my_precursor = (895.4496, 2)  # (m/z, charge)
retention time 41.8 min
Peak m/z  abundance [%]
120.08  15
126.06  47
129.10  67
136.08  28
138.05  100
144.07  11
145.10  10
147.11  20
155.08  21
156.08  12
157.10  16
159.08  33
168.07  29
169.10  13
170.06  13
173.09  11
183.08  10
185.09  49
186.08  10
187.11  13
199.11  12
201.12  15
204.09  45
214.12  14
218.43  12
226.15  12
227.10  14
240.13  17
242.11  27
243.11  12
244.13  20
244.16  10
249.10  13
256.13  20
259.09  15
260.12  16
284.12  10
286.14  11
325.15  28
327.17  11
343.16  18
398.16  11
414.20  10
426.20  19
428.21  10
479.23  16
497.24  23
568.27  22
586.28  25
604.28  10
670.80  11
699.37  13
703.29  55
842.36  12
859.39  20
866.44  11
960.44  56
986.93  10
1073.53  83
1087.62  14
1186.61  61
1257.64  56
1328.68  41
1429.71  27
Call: TGTTTAAILTRPGGGETGE - 0.99
Modifications: none
Elemental formula: C73H124N22O30
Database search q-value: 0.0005
Precursor neutral mass: 1788.885 Da
Explained peaks:
mz,ion
159.08,b2+
242.11,b3-H2O+
244.13,int. TAA
260.12,b3+
343.16,b4-H2O+
586.28,b7-H2O+
699.37,b8-H2O+
703.29,y8+
842.36,y9-NH3+
859.39,y9+
960.44,y10+
1073.53,y11+
1087.62,b11+
1186.61,y12+
1257.64,y13+
1328.68,y14+
1429.71,y15+

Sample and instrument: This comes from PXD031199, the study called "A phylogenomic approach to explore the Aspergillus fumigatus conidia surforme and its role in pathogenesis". Sample conditions: material: conidial surface peptides (trypsin shaving); medium: potato dextrose agar. The proteins had been digested by trypsin. Recorded on Q Exactive HF.